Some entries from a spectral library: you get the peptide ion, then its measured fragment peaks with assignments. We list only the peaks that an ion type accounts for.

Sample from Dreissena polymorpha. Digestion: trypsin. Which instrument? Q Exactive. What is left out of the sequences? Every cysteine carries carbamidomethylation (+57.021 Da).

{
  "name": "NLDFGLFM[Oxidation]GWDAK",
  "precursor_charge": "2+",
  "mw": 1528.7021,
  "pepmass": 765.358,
  "ms2": {"120.081": [51, "F immonium"],"129.102": [35, "y1-H2O"],"130.087": [11, "y1-NH3"],"143.118": [9, "int(GL-CO)"],"147.113": [14, "y1"],"159.092": [10, "W immonium"],"171.113": [11, "int(GL)"],"200.140": [100, "a2"],"201.124": [11, "y2-NH3"],"211.108": [29, "b2-NH3"],"218.150": [15, "y2"],"228.135": [61, "b2"],"229.118": [6, "int(LD)"],"235.108": [10, "int(DF-CO)"],"263.102": [5, "int(DF)"],"318.182": [6, "int(FGL)"],"320.125": [9, "int(DFG)"],"325.151": [6, "b3-H2O"],"326.135": [9, "b3-NH3"],"333.177": [13, "y3"],"343.162": [26, "b3"],"433.209": [6, "int(LDFG)"],"519.262": [7, "y4"],"576.278": [22, "y5"],"659.314": [12, "y6-CH4SO"],"723.314": [11, "y6"],"806.383": [23, "y7-CH4SO"],"870.384": [24, "y7"],"919.462": [7, "y8-CH4SO"],"976.492": [27, "y9-CH4SO"],"1040.484": [20, "y9"],"1123.560": [18, "y10-CH4SO"],"1187.549": [12, "y10"],"1238.584": [18, "y11-CH4SO"],"1302.583": [8, "y11"]}
}
How sure: 0.99

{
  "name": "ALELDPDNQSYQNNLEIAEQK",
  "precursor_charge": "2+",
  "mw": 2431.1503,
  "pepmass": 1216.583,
  "ms2": {"185.128": [66, "b2"],"213.087": [21, "int(DP)"],"257.160": [17, "y2-H2O"],"258.143": [43, "y2-NH3"],"275.172": [36, "y2"],"314.171": [63, "b3"],"327.130": [20, "int(PDN)"],"340.150": [25, "int(ELD-H2O)"],"358.161": [9, "int(ELD)"],"386.202": [30, "y3-H2O"],"404.214": [24, "y3"],"455.187": [24, "int(PDNQ)"],"475.251": [100, "y4"],"588.337": [61, "y5"],"699.362": [10, "y6-H2O"],"717.378": [43, "y6"],"830.462": [22, "y7"],"944.514": [32, "y8"],"945.946": [19, "y16 2+"],"1058.554": [42, "y9"],"1169.579": [32, "y10-NH3"],"1186.616": [38, "y10"],"1349.668": [33, "y11"],"1436.699": [57, "y12"],"1793.833": [8, "y15"],"1873.855": [10, "y16-NH3"],"1890.892": [62, "y16"]}
}
How sure: 0.99